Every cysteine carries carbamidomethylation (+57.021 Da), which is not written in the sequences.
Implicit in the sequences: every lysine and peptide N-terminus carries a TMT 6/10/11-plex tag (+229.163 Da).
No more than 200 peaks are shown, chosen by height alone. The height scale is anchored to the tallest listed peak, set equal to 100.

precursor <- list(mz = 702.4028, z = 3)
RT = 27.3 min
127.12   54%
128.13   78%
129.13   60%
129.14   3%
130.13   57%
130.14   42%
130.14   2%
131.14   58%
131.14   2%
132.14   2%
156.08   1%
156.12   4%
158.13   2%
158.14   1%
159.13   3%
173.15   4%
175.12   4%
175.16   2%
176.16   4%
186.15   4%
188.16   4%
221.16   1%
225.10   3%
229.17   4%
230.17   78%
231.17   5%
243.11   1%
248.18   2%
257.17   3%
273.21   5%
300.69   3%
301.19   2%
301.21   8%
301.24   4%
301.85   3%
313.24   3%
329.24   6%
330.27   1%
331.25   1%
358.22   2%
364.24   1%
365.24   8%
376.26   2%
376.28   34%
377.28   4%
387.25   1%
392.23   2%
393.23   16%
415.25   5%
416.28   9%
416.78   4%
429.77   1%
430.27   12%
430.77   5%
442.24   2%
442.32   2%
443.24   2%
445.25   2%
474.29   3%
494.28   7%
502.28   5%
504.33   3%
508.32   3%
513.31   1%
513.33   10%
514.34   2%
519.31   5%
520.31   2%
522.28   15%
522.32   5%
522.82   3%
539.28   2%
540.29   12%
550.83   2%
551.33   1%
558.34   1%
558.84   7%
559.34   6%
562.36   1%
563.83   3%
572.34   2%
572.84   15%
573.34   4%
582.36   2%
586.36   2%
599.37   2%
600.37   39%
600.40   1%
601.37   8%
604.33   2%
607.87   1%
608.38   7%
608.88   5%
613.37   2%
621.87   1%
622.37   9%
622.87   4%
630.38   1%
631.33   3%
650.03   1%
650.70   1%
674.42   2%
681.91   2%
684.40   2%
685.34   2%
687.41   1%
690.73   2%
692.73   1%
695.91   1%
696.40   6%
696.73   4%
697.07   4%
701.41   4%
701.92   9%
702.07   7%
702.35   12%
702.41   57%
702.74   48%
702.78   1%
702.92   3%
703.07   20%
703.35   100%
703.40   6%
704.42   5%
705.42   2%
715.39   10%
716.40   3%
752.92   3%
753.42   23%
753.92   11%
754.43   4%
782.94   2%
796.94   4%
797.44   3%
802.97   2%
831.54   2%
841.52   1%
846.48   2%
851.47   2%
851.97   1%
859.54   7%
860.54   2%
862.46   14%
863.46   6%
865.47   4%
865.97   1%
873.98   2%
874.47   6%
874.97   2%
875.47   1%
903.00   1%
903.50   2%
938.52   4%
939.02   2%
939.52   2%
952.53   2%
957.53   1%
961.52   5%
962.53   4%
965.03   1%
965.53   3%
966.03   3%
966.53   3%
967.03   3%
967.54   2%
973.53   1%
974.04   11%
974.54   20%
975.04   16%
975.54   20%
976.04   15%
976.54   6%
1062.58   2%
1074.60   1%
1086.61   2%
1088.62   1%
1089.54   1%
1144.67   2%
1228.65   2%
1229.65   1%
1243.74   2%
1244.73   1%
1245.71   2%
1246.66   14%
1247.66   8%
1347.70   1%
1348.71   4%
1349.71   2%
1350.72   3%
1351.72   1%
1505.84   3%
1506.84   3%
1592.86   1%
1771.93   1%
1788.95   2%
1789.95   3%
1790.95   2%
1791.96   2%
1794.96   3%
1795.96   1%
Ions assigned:
376.28 → y1
513.33 → y2
257.17 → y2(2+)
600.37 → y3
300.69 → y3(2+)
715.39 → y4
862.46 → y5
961.52 → y6
1062.58 → y7
1246.66 → y9
903.00 → y12(2+)
301.21 → b1
415.25 → b2
502.28 → b3
859.54 → b4
430.27 → b4(2+)
522.32 → b6(2+)
1144.67 → b7
572.84 → b7(2+)
1243.74 → b8
622.37 → b8(2+)
695.91 → b9(2+)
1505.84 → b10
753.42 → b10(2+)
1592.86 → b11
796.94 → b11(2+)
865.47 → b12(2+)
582.36 → y3-H2O
1228.65 → y9-H2O
841.52 → b4-H2O
513.31 → b6-H2O(2+)
563.83 → b7-H2O(2+)
613.37 → b8-H2O(2+)
273.21 → a1
387.25 → a2
474.29 → a3
831.54 → a4
696.40 → p-H2O(3+)
702.41 → p(3+)
225.10 → int(SH)
559.34 → int(NSK)
230.17 → whole tag
127.12 → reporter
128.13 → reporter
129.13 → reporter
129.14 → reporter
130.13 → reporter
130.14 → reporter
130.14 → reporter
131.14 → reporter
131.14 → reporter
132.14 → reporter isotope
231.17 → whole tag isotope
301.19 → y3(2+) isotope
377.28 → y1 isotope
430.77 → b4(2+) isotope
514.34 → y2 isotope
522.82 → b6(2+) isotope
573.34 → b7(2+) isotope
601.37 → y3 isotope
622.87 → b8(2+) isotope
696.73 → p-H2O(3+) isotope
697.07 → p-H2O(3+) 2nd isotope
702.74 → p(3+) isotope
703.07 → p(3+) 2nd isotope
703.40 → p(3+) 3rd isotope
716.40 → y4 isotope
753.92 → b10(2+) isotope
754.43 → b10(2+) 2nd isotope
797.44 → b11(2+) isotope
860.54 → b4 isotope
863.46 → y5 isotope
865.97 → b12(2+) isotope
903.50 → y12(2+) isotope
962.53 → y6 isotope
1229.65 → y9-H2O isotope
1244.73 → b8 isotope
1247.66 → y9 isotope
1506.84 → b10 isotope
Putative peptide: ANSKPSTVFDSHK
Confidence in the match: 99%
Modified residues: only the fixed ones
Chemical formula: C85[13C]12H156N21[15N]3O27
Calculated mass: 2104.1885 Da
Matched intensity: 64%
Cleavages seen: 11 of 12
Neutral mass: 2104.187 Da

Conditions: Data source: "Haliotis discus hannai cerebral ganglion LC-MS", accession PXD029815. Organism: Haliotis discus hannai. Sample conditions: run type: fraction series; material: cerebral ganglion; time of day: 00:00 (group D) and 12:00 (group L) mixed in TMT set. Digest: trypsin. MS/MS on LTQ FT, fragmentation by HCD.